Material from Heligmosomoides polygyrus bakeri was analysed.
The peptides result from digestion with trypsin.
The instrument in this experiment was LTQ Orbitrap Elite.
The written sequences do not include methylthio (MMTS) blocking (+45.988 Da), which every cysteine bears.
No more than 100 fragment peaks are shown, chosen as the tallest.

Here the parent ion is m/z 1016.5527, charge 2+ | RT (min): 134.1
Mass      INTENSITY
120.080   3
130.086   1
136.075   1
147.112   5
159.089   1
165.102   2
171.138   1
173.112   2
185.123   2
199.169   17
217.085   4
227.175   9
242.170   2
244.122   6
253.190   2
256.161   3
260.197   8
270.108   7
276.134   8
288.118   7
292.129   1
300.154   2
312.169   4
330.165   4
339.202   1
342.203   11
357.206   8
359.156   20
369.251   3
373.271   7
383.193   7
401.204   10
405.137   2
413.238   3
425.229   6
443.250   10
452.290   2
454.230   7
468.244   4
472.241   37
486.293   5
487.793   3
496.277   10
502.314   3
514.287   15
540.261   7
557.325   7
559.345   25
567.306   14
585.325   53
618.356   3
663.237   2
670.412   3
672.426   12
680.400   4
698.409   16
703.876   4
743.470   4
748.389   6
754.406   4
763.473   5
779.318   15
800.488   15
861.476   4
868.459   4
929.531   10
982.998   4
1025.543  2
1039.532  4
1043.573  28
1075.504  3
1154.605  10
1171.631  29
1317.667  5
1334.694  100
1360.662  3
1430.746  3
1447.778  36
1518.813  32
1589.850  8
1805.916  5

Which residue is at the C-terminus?
That is lysine (K).

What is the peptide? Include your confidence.
LIDTAAIYQNEGAIGEILK, 99%

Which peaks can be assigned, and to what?
130.086 → y(1)-NH3
136.075 → Y immonium
147.112 → y(1)
227.175 → b(2)
260.197 → y(2)
270.108 → internal DTA-H2O
288.118 → internal DTA
292.129 → internal YQ
300.154 → internal IGE
330.165 → internal IDT
342.203 → b(3)
359.156 → internal DTAA
401.204 → internal IDTA
413.238 → internal IGEI
443.250 → b(4)
486.293 → a(5)
496.277 → b(5)-H2O
514.287 → b(5)
559.345 → y(5)
585.325 → b(6)
670.412 → a(7)
672.426 → y(6)
680.400 → b(7)-H2O
698.409 → b(7)
743.470 → y(7)
800.488 → y(8)
861.476 → b(8)
929.531 → y(9)
1043.573 → y(10)
1154.605 → y(11)-NH3
1171.631 → y(11)
1317.667 → y(12)-NH3
1334.694 → y(12)
1360.662 → b(13)
1430.746 → y(13)-NH3
1447.778 → y(13)
1518.813 → y(14)
1589.850 → y(15)
1805.916 → y(17)

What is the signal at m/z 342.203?
The ion b(3) gives the peak at m/z 342.203; it corresponds to the first 3 residues (LID), charge 1+.

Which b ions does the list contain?
b2, b3, b4, b5, b6, b7, b8 and b13.